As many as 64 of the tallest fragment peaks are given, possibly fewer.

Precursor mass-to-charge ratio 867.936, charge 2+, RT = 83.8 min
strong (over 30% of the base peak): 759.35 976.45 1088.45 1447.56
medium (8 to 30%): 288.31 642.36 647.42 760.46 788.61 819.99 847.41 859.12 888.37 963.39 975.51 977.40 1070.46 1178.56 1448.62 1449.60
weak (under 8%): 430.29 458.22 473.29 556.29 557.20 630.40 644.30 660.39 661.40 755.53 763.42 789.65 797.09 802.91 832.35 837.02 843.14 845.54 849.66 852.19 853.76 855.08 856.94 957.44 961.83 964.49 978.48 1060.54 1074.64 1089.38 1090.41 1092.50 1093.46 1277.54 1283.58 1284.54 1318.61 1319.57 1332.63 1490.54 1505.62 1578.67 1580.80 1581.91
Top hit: (tmt)-C(nem)VSDESLPFDLR
Est. probability: 99%
Could also be: n/a
Formula: C73[13C]4H120N17[15N]O25S | Calculated monoisotopic mass: 1733.8497 Da | Bond coverage: 9 of 11 | Protein: Inositol 1,4,5-trisphosphate-gated calcium channel ITPR2 (Itpr2, Q9Z329) | Measured neutral mass: 1733.857 Da | Order not fixed by the main ion series: P8-F9, L11-R12
Identified fragments: y2 288.31; a1 430.29; b1 458.22; b2 557.20; b3 644.30; y5 647.42; b4 759.35; y7 847.41; prec-H2O²⁺ 859.12; b5 888.37; b6-H2O 957.44; b6 975.51; y8 976.45; y8 iso1 977.40; a7 1060.54; b7-H2O 1070.46; y9-NH3 1074.64; b7 1088.45; b7 iso1 1089.38; y10 1178.56; y11 1277.54; b9 1332.63; b10 1447.56; b10 iso1 1448.62

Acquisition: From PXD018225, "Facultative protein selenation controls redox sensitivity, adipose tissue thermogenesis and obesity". The material is from Mus musculus. The sample was digested using trypsin. Precursors were fragmented using CID; instrument: LTQ Orbitrap Velos. Expect fragment mass errors of up to 0.5 m/z.